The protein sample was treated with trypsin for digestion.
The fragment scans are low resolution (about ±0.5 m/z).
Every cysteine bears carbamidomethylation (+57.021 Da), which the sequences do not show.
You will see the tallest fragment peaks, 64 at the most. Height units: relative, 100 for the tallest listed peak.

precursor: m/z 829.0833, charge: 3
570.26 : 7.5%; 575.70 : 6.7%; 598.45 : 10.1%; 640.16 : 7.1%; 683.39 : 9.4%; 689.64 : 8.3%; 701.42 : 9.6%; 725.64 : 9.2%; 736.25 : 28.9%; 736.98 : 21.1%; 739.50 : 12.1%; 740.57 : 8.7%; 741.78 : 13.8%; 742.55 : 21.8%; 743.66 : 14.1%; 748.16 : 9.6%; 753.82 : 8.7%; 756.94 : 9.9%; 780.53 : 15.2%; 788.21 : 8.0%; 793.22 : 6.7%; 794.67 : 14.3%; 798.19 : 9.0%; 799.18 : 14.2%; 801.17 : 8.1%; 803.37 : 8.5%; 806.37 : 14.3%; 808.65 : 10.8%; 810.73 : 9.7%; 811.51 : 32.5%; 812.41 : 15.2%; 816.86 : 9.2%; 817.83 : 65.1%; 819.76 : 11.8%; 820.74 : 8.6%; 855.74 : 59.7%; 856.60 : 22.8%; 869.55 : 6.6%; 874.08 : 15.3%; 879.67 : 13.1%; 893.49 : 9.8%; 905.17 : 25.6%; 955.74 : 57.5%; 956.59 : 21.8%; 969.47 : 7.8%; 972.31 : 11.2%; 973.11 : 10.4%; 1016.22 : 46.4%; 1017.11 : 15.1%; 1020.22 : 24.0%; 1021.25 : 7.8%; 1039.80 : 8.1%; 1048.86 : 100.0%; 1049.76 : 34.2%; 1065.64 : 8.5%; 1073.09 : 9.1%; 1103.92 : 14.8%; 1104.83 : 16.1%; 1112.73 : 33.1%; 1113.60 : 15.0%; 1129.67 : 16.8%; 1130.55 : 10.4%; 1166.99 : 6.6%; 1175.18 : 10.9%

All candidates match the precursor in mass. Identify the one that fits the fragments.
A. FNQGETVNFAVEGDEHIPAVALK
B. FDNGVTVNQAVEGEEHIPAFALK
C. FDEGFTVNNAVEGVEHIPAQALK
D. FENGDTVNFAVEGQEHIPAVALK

FNQGETVNFAVEGDEHIPAVALK, listed as A. Matched ions (b and y): 12 for A, 2 for B, 3 for C and 3 for D.

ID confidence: almost certain
Peak assignments: y11++ (575.70), y6+ (598.45), y12++ (640.16), y13++ (689.64), y16++ (855.74), y17++ (905.17), y18++ (955.74), y20++ (1048.86), y21++ (1112.73)